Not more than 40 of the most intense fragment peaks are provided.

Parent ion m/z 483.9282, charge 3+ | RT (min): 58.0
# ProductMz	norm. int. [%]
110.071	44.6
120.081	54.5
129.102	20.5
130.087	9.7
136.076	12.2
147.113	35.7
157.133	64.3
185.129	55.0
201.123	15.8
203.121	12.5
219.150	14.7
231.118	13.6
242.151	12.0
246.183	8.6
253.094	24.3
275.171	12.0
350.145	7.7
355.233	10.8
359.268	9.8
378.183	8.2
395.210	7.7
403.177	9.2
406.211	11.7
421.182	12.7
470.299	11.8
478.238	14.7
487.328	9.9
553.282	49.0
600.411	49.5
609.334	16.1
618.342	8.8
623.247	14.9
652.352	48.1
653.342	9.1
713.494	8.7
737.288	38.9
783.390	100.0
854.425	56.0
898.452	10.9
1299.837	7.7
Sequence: HDPASDNILQLVK
Confidence: very high
Mods: none; Share of listed intensity explained: 35%; Cleavages seen: 10 of 12; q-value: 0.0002; Protein match: Serine/threonine-protein kinase D1 (Prkd1, Q62101); Protein's organism: Mus musculus; Precursor neutral mass: 1448.763 Da; Residues whose order the peaks leave open: H1-D2, S5-D6
Fragment assignments:
y5 600.411
imm(H) 110.071
b7 737.288
y1 147.113
b2 253.094
y1-H2O 129.102
b6 623.247
b4 421.182
y4-NH3 470.299
internal-ILQ 355.233
y4 487.328
y3 359.268
y1-NH3 130.087
b4-H2O 403.177
y6 713.494
y2 246.183
b3 350.145

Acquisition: The biological material was derived from Mus musculus. Experimental condition: material: primary myoblasts; genotype: floxed control (Tnf flox); time: 2 days differentiation; extract: cytoplasmic protein fraction. Digest: trypsin. Acquisition details: instrument Orbitrap Exploris 480, fragmentation HCD.